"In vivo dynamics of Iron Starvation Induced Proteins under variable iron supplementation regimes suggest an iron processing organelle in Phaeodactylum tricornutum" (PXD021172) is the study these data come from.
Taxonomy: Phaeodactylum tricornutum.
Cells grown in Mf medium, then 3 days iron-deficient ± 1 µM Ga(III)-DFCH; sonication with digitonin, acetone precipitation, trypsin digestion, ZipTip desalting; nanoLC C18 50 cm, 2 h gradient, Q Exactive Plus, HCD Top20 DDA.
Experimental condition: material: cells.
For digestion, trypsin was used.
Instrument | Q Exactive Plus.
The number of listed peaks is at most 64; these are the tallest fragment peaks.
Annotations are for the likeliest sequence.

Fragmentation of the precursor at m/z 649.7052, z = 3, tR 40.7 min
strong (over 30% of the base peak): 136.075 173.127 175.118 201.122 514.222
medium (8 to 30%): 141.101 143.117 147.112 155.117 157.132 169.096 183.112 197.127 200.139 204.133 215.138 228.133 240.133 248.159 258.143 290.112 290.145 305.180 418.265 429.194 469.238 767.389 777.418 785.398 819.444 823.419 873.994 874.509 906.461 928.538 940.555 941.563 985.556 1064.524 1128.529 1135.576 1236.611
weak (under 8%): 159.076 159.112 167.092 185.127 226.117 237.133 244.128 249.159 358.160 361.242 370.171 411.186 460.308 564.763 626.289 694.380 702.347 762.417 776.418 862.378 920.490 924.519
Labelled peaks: 173.127 (a2), 201.122 (b2), 147.112 (y1), 248.159 (y2), 873.994 (y17(2+)), 928.538 (y9), 240.133 (b3-H2O), 183.112 (b2-H2O), 258.143 (b3), 906.461 (b9), 361.242 (y3), 924.519 (y18(2+)), 460.308 (y4)
Assignment: VTGAQVH[+57.0215]VGIPASNVVITK
Assignment confidence: likely, 65%
Precursor neutral mass: 1946.094 Da